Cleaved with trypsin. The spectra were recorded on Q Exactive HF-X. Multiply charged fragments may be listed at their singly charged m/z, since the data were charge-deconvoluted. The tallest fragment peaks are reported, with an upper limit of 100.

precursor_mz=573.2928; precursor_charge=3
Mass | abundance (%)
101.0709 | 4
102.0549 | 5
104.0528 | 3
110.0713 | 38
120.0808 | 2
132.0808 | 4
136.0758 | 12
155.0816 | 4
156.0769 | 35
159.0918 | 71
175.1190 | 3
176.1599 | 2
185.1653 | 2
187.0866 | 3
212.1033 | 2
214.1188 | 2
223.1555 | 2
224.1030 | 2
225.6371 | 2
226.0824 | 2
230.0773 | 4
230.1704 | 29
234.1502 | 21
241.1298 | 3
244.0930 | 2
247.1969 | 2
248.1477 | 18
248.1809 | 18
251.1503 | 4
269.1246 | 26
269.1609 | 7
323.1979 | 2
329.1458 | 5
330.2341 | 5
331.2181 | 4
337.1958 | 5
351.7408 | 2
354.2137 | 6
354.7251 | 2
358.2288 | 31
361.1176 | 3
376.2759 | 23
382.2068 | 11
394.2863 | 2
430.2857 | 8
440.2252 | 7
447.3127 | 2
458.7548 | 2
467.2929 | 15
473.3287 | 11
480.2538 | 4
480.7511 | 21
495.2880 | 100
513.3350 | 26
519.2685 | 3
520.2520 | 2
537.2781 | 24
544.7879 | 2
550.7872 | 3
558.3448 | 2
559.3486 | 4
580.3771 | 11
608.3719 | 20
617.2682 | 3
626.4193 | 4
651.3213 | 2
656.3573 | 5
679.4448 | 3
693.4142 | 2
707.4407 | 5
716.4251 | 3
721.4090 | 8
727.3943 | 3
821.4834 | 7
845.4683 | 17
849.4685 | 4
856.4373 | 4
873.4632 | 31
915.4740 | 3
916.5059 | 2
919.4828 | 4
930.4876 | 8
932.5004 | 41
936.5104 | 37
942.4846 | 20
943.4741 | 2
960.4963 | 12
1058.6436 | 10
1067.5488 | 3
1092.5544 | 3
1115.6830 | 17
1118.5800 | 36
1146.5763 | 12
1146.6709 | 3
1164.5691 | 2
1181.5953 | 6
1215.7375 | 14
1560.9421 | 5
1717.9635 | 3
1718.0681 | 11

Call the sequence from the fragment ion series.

The neutral mass is 1716.857 Da for the 3+ precursor at m/z 573.2928.

From the C-terminus, the y series, with water plus one proton (19.018) as its origin:
y1 156.0769: +137.0591 = H
y2 269.1609: +113.0840 = L/I
y4 440.2252: +171.0643 = a gap that may be G + N (this step gives no order)
y5 537.2781: +97.0529 = P
y6 651.3213: +114.0432 = N
From the last y ion to the intact peptide (MH+): 1066.54 = an unresolved gap

The b series goes from the N-terminus, and its starting value is a proton (1.007):
b1 358.2288: +357.2215 = Q with the terminal +229.16
b2 495.2880: +137.0592 = H
b3 608.3719: +113.0839 = L/I
b4 707.4407: +99.0688 = V
b5 821.4834: +114.0427 = N
b6 936.5104: +115.0270 = D
b7 1067.5488: +131.0384 = M
b8 1181.5953: +114.0465 = N

Sequence with mass gaps: (+229.16)-QHLVNDMNP{171.0643}LH. I and L are not distinguished.

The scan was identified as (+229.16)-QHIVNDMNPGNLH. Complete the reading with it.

171.0643: GN, 171.064 by calculation
Peptide mass: 1716.857 Da (calculated).

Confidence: 99%
Labelled peaks: b2 495.2880 | imm H 110.0713 | b6 936.5104 | y1 156.0769 | b1 358.2288 | whole tag 230.1704 | int NPG 269.1246 | y5 537.2781 | b3 608.3719 | b2++ 248.1477 | a2 467.2929 | int PGNL 382.2068 | a3 580.3771 | y2 269.1609 | b5 821.4834 | y4 440.2252 | b8 1181.5953 | int VND 329.1458 | b4 707.4407 | a1 330.2341 | b6-NH3 919.4828 | imm Q 101.0709 | y2-H2O 251.1503 | imm M 104.0528 | int NDM 361.1176 | b7 1067.5488 | a4 679.4448 | y5-NH3 520.2520 | y6 651.3213 | y4-NH3++ 212.1033 | b8-NH3 1164.5691